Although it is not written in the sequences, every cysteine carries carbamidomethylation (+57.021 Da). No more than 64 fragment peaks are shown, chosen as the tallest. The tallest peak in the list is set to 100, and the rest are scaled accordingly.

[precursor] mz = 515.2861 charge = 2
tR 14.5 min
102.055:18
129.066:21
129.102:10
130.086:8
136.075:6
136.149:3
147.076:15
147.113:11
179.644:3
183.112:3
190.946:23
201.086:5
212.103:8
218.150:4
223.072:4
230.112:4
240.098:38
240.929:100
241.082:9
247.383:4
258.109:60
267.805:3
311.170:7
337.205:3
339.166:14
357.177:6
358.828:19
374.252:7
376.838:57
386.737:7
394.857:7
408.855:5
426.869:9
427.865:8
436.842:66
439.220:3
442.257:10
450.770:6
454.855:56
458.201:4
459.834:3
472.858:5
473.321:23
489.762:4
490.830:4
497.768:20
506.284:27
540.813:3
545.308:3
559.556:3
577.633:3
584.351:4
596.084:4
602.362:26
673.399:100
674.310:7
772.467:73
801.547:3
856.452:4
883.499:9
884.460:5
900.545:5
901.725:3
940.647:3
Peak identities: 147.113 is y1 | 218.150 is y2 | 374.252 is y3 | 473.321 is y4 | 602.362 is y5 | 673.399 is y6 | 337.205 is y6²⁺ | 772.467 is y7 | 386.737 is y7²⁺ | 450.770 is y8²⁺ | 258.109 is b2 | 357.177 is b3 | 129.102 is y1-H2O | 130.086 is y1-NH3 | 584.351 is y5-H2O | 883.499 is y8-NH3 | 442.257 is y8-NH3²⁺ | 240.098 is b2-H2O | 241.082 is b2-NH3 | 339.166 is b3-H2O | 102.055 is a1 | 230.112 is a2 | 506.284 is p-H2O²⁺ | 201.086 is internal AE
Best hit: EQVAEVRAK
Certainty: 99%
Formula: C43H76N14O15; Mass error: -3.7 ppm; Matched intensity: 48%; Cleavages seen: 8 of 8; From protein: Apolipoprotein E (APOE, P02649); Location: 252-260

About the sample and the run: The sample was taken from Homo sapiens. The digestion used trypsin. Ions fragmented via HCD.